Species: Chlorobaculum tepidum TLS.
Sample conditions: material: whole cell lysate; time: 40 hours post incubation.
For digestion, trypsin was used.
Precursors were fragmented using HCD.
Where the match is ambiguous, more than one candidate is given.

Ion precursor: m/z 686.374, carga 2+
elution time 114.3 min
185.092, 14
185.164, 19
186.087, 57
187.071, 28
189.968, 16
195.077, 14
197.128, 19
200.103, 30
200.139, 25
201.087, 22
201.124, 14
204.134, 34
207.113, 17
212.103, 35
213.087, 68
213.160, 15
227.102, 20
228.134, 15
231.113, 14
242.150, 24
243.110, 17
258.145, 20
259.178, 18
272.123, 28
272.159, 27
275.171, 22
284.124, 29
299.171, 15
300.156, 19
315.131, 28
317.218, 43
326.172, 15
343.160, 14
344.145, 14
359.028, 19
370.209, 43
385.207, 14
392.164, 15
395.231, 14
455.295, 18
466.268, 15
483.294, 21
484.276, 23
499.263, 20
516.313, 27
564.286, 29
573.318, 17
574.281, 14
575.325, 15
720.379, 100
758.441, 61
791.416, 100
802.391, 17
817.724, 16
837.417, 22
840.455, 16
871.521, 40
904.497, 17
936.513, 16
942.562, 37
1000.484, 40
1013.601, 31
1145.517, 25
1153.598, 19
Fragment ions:
204.13 y2+ +GK
275.17 y3+ +A
758.44 y8+
871.52 y9+ +I
942.56 y10+ +A
1013.60 y11+ +A
258.15 y3-NH3+
212.10 b3-H2O+
Proposed peptide: ASAEAAIAVEAIAGK - 0.90
Modifications: none; Elemental formula: C59H102N16O21; Monoisotopic mass: 1370.7405 Da; Explained intensity: 17%; Bonds covered: 6 of 14; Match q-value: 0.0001; Protein: Dihydrolipoyl dehydrogenase (lpd, Q8KCW2); Observed mass: 1370.733 Da; Order taken from the database: A1-E4, A8-I12, G14-K15
Further peaks fit a co-eluting peptide: ANLDKANLAGANLAGVNFQR/3 at m/z 686.37, with b2+ 186.09, b3+ 299.17, y4+ 564.29, y6+ 720.38, y7+ 791.42, b8+ 840.46, y8+ 904.50, b12+ 1153.60